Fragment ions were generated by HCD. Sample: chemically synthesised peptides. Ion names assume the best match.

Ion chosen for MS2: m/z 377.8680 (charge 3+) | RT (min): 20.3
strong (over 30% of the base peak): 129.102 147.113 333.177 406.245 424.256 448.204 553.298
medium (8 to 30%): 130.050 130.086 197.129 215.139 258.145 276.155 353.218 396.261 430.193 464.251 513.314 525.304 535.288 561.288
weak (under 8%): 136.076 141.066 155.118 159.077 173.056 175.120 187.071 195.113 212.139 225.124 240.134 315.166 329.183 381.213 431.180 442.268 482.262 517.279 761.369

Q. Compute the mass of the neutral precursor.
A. 1130.582 Da, the result of (m/z minus 1.00728) times 3.

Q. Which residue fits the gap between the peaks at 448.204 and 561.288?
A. gap=113.084; residue=leucine or isoleucine (L/I); residue mass=113.084

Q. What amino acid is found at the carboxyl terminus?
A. Lysine (K)

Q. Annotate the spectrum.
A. 147.11 (y_1), 276.16 (y_2), 333.18 (y_3), 448.20 (y_4), 561.29 (y_5), 761.37 (y_7), 442.27 (b_4), 129.10 (y_1-H2O), 130.09 (y_1-NH3), 258.15 (y_2-H2O), 315.17 (y_3-H2O), 430.19 (y_4-H2O), 431.18 (y_4-NH3), 225.12 (b_2-H2O), 353.22 (b_3-H2O), 424.26 (b_4-H2O), 553.30 (b_5-H2O), 215.14 (a_2), 159.08 (internal GE-CO), 173.06 (internal DG), 187.07 (internal GE), 329.18 (internal KAE)

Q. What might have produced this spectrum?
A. ELKAELDGEK
Match confidence: very strong, 99%
Next best: n/a

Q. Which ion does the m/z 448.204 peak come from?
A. You are looking at y_4 at m/z 448.204, which corresponds to the last 4 residues (DGEK), charge 1+.

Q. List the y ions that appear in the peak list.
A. y1, y2, y3, y4, y5 and y7.

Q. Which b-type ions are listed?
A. b4.